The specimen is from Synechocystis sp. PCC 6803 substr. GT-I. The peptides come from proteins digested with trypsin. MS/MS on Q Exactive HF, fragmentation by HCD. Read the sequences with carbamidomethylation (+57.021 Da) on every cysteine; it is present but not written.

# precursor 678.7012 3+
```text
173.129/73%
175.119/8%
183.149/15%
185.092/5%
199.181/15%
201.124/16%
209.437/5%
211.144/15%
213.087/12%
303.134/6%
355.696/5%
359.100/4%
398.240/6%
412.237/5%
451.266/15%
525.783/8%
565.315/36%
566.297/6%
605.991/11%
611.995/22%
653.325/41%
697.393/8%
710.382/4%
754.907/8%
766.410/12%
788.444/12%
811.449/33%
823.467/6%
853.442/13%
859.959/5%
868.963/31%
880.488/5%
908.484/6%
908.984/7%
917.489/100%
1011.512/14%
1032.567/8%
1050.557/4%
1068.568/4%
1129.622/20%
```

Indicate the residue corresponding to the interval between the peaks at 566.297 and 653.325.
The gap comes to 87.028. The residue that fits is serine (S), residue mass 87.032.

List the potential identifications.
#1 SLPDLDRLLGTSLSDYIR: confident

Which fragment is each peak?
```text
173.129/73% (a2)
175.119/8% (y1)
183.149/15% (internal-LP-CO)
185.092/5% (internal-PD-CO)
199.181/15% (unknown)
201.124/16% (b2)
209.437/5% (unknown)
211.144/15% (internal-LP)
213.087/12% (internal-PD)
303.134/6% (unknown)
355.696/5% (unknown)
359.100/4% (unknown)
398.240/6% (unknown)
412.237/5% (unknown)
451.266/15% (y3)
525.783/8% (unknown)
565.315/36% (unknown)
566.297/6% (y4)
605.991/11% (unknown)
611.995/22% (y16+++)
653.325/41% (y5)
697.393/8% (y12++)
710.382/4% (internal-PDLDRL)
754.907/8% (y13++)
766.410/12% (y6)
788.444/12% (unknown)
811.449/33% (y14++)
823.467/6% (unknown)
853.442/13% (y7)
859.959/5% (y15-H2O++)
868.963/31% (y15++)
880.488/5% (unknown)
908.484/6% (y16-H2O++)
908.984/7% (y16-NH3++)
917.489/100% (y16++)
1011.512/14% (y9)
1032.567/8% (unknown)
1050.557/4% (unknown)
1068.568/4% (unknown)
1129.622/20% (unknown)
```